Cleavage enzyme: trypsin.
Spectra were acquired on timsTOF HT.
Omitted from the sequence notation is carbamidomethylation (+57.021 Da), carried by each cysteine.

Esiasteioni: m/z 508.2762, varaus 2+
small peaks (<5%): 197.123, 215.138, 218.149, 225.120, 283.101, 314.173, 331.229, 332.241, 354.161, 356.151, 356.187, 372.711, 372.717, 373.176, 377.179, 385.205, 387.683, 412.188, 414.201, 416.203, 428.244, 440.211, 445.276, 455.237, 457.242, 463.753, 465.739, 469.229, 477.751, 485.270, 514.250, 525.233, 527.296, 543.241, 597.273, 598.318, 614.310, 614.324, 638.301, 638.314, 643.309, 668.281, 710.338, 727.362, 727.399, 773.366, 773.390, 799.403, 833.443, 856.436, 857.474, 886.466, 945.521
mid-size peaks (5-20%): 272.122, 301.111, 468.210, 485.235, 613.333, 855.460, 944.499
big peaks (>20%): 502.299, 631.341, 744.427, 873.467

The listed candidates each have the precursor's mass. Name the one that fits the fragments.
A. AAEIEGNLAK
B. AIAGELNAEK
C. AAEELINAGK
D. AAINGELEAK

A.

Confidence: almost certain
Fragment ions:
- y2, 218.149
- b3, 272.122
- int. EGN-H2O, 283.101
- int. EGN, 301.111
- int. AEI, 314.173
- y3, 331.229
- y7++, 372.717
- b4, 385.205
- int. IEGN, 414.201
- y4-NH3, 428.244
- y4, 445.276
- y9-H2O++, 463.753
- y5-NH3, 485.270
- y5, 502.299
- b5, 514.250
- y6-H2O, 613.333
- y6-NH3, 614.310
- y6, 631.341
- b7-NH3, 668.281
- y7-NH3, 727.399
- y7, 744.427
- y8-H2O, 855.460
- y8-NH3, 856.436
- y8, 873.467
- y9, 944.499